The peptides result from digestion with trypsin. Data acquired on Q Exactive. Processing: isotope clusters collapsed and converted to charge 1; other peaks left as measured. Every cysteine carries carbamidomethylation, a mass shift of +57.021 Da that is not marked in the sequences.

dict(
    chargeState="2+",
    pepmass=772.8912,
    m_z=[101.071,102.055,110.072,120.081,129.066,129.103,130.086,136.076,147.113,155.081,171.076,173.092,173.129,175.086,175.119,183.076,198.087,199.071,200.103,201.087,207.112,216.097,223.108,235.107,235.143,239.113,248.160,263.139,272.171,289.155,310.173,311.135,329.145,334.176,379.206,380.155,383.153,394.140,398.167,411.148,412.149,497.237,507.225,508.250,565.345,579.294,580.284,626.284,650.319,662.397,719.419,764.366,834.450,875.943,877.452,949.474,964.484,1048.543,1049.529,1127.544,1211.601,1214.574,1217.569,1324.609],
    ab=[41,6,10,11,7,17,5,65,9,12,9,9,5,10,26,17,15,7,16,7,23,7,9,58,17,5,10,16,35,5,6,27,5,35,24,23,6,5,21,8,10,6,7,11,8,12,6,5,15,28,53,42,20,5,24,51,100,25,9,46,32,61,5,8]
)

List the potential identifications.
AYVYVDDGPPPVPR
Assignment confidence: very high

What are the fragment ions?
136.076 is imm Y, 155.081 is int GP, 175.119 is y1, 207.112 is a2, 235.107 is b2, 235.143 is int YV-CO, 263.139 is int YV, 272.171 is y2, 334.176 is b3, 497.237 is b4, 565.345 is y5, 662.397 is y6, 719.419 is y7, 834.450 is y8, 949.474 is y9, 1048.543 is y10, 1211.601 is y11

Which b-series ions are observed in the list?
b2, b3 and b4.

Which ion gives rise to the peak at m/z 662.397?
The annotation at m/z 662.397 is y6, which stands for the last 6 residues (PPPVPR), charge 1+.